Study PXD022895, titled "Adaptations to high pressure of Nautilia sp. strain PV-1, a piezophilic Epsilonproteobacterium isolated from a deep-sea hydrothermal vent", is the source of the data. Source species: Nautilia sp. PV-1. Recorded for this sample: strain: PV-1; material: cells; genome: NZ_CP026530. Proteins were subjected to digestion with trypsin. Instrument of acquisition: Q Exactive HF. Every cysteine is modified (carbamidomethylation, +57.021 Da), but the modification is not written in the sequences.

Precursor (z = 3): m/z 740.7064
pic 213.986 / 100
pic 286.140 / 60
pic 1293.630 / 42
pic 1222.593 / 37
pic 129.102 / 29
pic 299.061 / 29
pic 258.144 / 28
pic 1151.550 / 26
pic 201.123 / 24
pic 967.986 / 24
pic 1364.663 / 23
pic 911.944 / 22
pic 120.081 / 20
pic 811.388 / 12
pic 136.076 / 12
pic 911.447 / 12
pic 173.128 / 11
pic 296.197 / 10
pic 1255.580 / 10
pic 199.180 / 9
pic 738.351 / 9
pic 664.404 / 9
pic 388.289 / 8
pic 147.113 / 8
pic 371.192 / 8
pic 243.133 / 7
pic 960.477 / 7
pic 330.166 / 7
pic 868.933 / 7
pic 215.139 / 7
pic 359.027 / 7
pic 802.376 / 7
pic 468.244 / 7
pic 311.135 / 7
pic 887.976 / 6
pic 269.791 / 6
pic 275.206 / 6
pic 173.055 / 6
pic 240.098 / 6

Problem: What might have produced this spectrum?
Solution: DGILSLEQAAANEEDEFLKK [99%]

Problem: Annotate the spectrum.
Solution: b3 (286.14); y11 (1293.63); y10 (1222.59); y1-H2O (129.10); a3 (258.14); y9 (1151.55); LS internal (201.12); y17++ (967.99); y12 (1364.66); y16++ isotope (911.94); Imm-F (120.08); y14++ (811.39); y16++ (911.45); LS-CO internal (173.13); y13-NH3++ (738.35); y5 (664.40); y3 (388.29); y1 (147.11); LEQ internal (371.19); LE internal (243.13); SLE internal (330.17); LE-CO internal (215.14); y14-H2O++ (802.38); b5-H2O (468.24); y2 (275.21); b2 (173.06)

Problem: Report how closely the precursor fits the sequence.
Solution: Error +0.7 ppm vs. calculated m/z 740.7059.

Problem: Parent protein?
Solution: Motility protein A-flagellar motor component (NAMH_1162, B9LAA0, Nautilia profundicola), residues 91 to 110.